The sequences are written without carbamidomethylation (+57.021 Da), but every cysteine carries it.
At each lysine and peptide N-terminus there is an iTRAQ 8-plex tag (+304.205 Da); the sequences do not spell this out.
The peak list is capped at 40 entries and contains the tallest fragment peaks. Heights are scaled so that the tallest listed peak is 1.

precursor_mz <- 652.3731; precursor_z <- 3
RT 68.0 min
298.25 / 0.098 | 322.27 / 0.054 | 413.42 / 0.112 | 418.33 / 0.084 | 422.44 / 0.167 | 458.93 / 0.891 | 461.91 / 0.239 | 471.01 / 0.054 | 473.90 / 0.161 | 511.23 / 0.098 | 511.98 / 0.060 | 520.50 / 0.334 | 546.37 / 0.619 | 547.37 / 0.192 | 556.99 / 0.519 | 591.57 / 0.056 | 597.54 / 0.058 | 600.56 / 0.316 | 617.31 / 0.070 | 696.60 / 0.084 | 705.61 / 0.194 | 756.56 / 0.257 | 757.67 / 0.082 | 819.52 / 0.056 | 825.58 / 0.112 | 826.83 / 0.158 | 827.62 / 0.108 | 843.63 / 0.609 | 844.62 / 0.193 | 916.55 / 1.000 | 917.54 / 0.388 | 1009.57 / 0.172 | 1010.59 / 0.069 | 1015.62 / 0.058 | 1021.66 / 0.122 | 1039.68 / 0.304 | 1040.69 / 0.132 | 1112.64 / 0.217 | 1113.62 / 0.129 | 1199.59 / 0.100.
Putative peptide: LQPLSPVPSDIEISR
Probability: 0.99
Lower-ranked matches: none
Modifications: only the fixed ones | Elemental formula: C80[13C]7H147N22[15N]O27 | Order not fixed by the main ion series: S9-D10, I11-R15
Marked peaks: {"617.31": "y(5)", "819.52": "y(7)", "916.55": "y(8)", "458.93": "y(8)²⁺", "1015.62": "y(9)", "1112.64": "y(10)", "556.99": "y(10)²⁺", "1199.59": "y(11)", "600.56": "y(11)²⁺", "705.61": "y(13)²⁺", "418.33": "b(1)", "546.37": "b(2)", "322.27": "b(3)²⁺", "756.56": "b(4)", "843.63": "b(5)", "422.44": "b(5)²⁺", "471.01": "b(6)²⁺", "1039.68": "b(7)", "520.50": "b(7)²⁺", "591.57": "y(11)-H2O²⁺", "696.60": "y(13)-H2O²⁺", "825.58": "b(5)-H2O", "1021.66": "b(7)-H2O", "547.37": "b(2) M+1", "757.67": "b(4) M+1", "844.62": "b(5) M+1", "917.54": "y(8) M+1", "1040.69": "b(7) M+1", "1113.62": "y(10) M+1"}

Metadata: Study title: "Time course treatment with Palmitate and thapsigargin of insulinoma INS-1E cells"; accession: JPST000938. The origin of the sample is Rattus rattus. Experimental condition: material: INS-1E insulinoma cells; strain: INS-1E. Protein cleavage by trypsin. Fragmentation by CID; spectra measured on LTQ Orbitrap Velos. Fragment tolerance: 0.5 m/z.